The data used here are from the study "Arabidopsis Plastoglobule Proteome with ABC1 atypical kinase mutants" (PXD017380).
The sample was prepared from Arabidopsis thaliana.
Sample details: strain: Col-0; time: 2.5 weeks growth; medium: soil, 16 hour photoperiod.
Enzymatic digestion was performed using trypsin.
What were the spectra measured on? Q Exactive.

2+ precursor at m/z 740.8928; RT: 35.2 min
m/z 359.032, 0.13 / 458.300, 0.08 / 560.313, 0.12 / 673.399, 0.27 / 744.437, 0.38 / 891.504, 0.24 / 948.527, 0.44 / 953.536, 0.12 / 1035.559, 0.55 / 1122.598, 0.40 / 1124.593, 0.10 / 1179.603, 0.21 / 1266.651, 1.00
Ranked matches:
1. LTSGSSGFALNAISR (confident)
Molecular formula: C63H105N19O22
Backbone bonds with an ion: 9 of 14
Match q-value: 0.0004
Residues whose order the peaks leave open: L1-T2, N11-R15
Assignments: y5 (560.313), y6 (673.399), y7 (744.437), y8 (891.504), y9 (948.527), y10 (1035.559), y11 (1122.598), y12 (1179.603), y13 (1266.651)